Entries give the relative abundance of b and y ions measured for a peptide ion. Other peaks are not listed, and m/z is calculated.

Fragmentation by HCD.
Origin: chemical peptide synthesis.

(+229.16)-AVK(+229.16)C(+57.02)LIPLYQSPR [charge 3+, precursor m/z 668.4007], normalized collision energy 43
```
m/z 175.119, Int. 300 [y1+]
m/z 272.172, Int. 320 [y2+]
m/z 301.207, Int. 539 [b1+]
m/z 359.204, Int. 160 [y3+]
m/z 379.270, Int. 260 [b3++]
m/z 400.276, Int. 260 [b2+]
m/z 430.735, Int. 10 [y7++]
m/z 459.286, Int. 999 [b4++]
m/z 487.262, Int. 90 [y4+]
m/z 515.828, Int. 879 [b5++]
m/z 572.370, Int. 539 [b6++]
m/z 620.896, Int. 30 [b7++]
m/z 650.326, Int. 170 [y5+]
m/z 677.438, Int. 90 [b8++]
m/z 757.534, Int. 50 [b3+]
m/z 763.410, Int. 120 [y6+]
m/z 802.463, Int. 30 [y11++]
m/z 851.997, Int. 10 [y12++]
m/z 860.462, Int. 629 [y7+]
m/z 917.564, Int. 60 [b4+]
m/z 973.547, Int. 60 [y8+]
m/z 1030.648, Int. 40 [b5+]
m/z 1086.631, Int. 50 [y9+]
m/z 1143.732, Int. 30 [b6+]
m/z 1246.661, Int. 40 [y10+]
```

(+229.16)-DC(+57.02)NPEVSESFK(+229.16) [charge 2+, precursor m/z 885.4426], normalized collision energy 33
```
m/z 345.197, Int. 999 [b1+]
m/z 376.276, Int. 290 [y1+]
m/z 505.228, Int. 110 [b2+]
m/z 523.344, Int. 100 [y2+]
m/z 610.376, Int. 180 [y3+]
m/z 619.271, Int. 320 [b3+]
m/z 739.419, Int. 100 [y4+]
m/z 826.451, Int. 290 [y5+]
m/z 845.366, Int. 200 [b5+]
m/z 925.519, Int. 150 [y6+]
m/z 944.435, Int. 130 [b6+]
m/z 1031.467, Int. 50 [b7+]
m/z 1151.615, Int. 260 [y8+]
m/z 1160.509, Int. 70 [b8+]
m/z 1247.541, Int. 40 [b9+]
m/z 1265.657, Int. 40 [y9+]
m/z 1394.610, Int. 30 [b10+]
m/z 1425.688, Int. 180 [y10+]
```

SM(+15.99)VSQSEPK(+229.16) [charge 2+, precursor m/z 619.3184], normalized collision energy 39
```
m/z 235.075, Int. 589 [b2+]
m/z 334.143, Int. 160 [b3+]
m/z 376.276, Int. 160 [y1+]
m/z 421.175, Int. 20 [b4+]
m/z 473.328, Int. 999 [y2+]
m/z 602.371, Int. 90 [y3+]
m/z 689.403, Int. 200 [y4+]
m/z 817.462, Int. 70 [y5+]
m/z 904.494, Int. 120 [y6+]
m/z 1003.562, Int. 60 [y7+]
```